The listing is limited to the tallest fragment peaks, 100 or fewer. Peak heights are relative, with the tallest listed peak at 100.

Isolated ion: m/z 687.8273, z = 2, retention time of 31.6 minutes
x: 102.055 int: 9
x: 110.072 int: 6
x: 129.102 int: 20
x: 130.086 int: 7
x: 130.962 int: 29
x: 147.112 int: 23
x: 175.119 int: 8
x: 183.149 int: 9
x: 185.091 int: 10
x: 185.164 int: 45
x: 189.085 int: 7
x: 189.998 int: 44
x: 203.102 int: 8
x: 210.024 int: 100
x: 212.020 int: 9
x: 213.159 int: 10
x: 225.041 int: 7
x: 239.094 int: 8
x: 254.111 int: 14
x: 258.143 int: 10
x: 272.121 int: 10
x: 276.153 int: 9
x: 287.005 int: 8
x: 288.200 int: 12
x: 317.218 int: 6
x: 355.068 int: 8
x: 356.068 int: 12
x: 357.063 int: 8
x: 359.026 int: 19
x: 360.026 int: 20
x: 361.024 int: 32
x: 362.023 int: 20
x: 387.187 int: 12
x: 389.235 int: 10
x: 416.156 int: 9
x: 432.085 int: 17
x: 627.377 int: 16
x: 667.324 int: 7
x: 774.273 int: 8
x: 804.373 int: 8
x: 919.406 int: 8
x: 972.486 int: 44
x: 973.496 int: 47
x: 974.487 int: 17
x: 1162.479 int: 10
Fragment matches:
147.112 → y1 +K
276.153 → y2 +E
389.235 → y3 +L
667.324 → y5 +YD
804.373 → y6 +H
919.406 → y7 +D
1162.479 → y9 +NE
213.159 → b2 +VL
129.102 → y1-H2O
130.086 → y1-NH3
258.143 → y2-H2O
185.164 → a2
416.156 → int. DHY
102.055 → imm(E)
110.072 → imm(H)
Matches:
1. VLNEDHYDLEK (99%)
PTMs: none; Elemental formula: C60H91N15O22; Calculated mass: 1373.6463 Da; Mass error: -4.6 ppm; Protein match: Lon protease (lon, A0A0K2GGH6); Taxon: Nitrospira moscoviensis; Precursor neutral mass: 1373.640 Da; Order taken from the database: V1-L2, N3-E4, Y7-D8

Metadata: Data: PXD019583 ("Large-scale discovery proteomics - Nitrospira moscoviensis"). This one is from Nitrospira moscoviensis. Experimental condition: run type: fraction series; strain: M-1; genome: NZ_CP011801.1; material: cells; medium: NOB mineral salts medium with nitrite; setting: membrane bioreactor, steady state; extract: soluble protein fraction, high pH reversed-phase fractionated; fraction: high pH fraction 1. The sample was digested using trypsin. Note that the instrument was Q Exactive.